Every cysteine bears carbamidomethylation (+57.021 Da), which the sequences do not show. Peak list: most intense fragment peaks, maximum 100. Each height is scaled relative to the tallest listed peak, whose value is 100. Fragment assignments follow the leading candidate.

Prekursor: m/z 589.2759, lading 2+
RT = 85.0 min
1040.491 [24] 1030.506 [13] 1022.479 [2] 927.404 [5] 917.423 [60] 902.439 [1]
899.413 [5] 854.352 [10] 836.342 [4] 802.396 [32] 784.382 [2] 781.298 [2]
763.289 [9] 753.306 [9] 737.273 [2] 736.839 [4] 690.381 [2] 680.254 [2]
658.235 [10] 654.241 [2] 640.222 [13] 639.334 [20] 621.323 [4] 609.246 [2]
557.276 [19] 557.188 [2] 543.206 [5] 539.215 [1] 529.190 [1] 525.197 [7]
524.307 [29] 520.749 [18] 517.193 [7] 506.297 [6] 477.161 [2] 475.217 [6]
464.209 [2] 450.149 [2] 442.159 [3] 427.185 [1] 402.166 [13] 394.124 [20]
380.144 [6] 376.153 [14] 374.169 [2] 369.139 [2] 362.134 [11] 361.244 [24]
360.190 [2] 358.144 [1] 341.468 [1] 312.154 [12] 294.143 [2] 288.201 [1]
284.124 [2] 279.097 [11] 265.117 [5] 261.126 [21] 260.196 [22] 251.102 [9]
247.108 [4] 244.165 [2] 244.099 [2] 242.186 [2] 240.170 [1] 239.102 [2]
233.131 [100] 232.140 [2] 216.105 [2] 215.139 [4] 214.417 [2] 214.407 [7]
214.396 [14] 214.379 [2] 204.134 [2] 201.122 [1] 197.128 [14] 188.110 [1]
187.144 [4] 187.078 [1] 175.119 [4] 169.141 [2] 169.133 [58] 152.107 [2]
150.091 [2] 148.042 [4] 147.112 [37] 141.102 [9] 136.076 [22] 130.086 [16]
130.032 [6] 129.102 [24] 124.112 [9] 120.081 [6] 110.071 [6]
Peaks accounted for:
233.131,a2
917.423,y7
147.112,y1
802.396,y6
524.307,y4
361.244,y3
129.102,y1-H2O
260.196,y2
136.076,immonium Y
261.126,b2
639.334,y5
394.124,internal DYD
557.276,p-CH4SO^2+
130.086,y1-NH3
197.128,b2-CH4SO
376.153,b3
1030.506,y8
312.154,b3-CH4SO
279.097,internal DY
362.134,internal DYT-H2O
854.352,b7-CH4SO
753.306,b6-CH4SO
251.102,internal DY-CO
506.297,y4-H2O
475.217,b4-CH4SO
380.144,internal DYT
265.117,internal YT
543.206,internal YDYT
899.413,y7-H2O
247.108,internal YT-H2O
187.144,internal TI-CO
215.139,internal TI
621.323,y5-H2O
442.159,internal YDY
784.382,y6-H2O
242.186,y2-H2O
557.188,internal DYDY
654.241,b5
539.215,b4
358.144,b3-H2O
Interpretation: M(ox)LDYDYTIK (0.99)
Modified residues: oxidation on M1
Precursor mass error: -0.0 ppm
Intensity explained: 67%
Observed mass: 1176.537 Da
Stretches of unproven order: none

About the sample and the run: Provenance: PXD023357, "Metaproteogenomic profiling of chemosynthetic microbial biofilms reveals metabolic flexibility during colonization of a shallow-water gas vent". Sample conditions: organism: microbial mat metagenome (Epsilon- and Gammaproteobacteria); material: filamentous microbial biofilm; setting: shallow-water marine gas vent, about 3 m depth; extract: total protein, Laemmli buffer and urea, in-gel trypsin digest; method: label-free nanoLC-MS/MS, C18, Q Exactive HF, data-dependent acquisition. Digestion enzyme: trypsin.